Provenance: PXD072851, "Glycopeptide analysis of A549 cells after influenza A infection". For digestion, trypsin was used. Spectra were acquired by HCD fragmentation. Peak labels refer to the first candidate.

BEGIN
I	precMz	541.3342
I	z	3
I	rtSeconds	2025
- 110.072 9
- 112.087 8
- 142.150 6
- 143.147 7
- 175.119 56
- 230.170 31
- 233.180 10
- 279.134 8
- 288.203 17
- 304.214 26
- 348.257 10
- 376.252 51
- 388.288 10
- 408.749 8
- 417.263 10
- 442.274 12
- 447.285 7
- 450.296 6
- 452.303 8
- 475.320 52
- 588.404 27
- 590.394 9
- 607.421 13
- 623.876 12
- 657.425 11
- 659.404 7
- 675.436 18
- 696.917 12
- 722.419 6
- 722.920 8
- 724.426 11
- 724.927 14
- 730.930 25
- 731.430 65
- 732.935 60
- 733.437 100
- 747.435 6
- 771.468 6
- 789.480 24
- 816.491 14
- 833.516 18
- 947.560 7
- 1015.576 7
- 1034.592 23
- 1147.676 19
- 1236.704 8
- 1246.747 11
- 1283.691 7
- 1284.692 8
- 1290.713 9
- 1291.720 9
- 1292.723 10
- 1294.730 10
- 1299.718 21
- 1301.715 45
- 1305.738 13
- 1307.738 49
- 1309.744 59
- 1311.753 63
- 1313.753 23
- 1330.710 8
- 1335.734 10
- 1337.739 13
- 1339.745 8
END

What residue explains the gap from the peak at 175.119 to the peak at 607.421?
The peaks are 432.302 apart, matching lysine (K) with a TMTpro tag with residue mass 432.302.

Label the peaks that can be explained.
y1 175.119, y2 607.421, y2(2+) 304.214, y4 833.516, y4(2+) 417.263, y5 947.560, y6 1034.592, y7 1147.676, y8 1246.747, y8(2+) 623.876, b1 376.252, b2 475.320, b3 588.404, b4 675.436, b5 789.480, b7 1015.576, y2-NH3 590.394, y4-NH3 816.491, y4-NH3(2+) 408.749, b4-H2O 657.425, b5-H2O 771.468, a1 348.257, internal-PEK(+304.21) 659.404, Imm-R-NH3 112.087

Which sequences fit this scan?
{"(+304.21)-AVLSNPEK(+304.21)R": "99%"}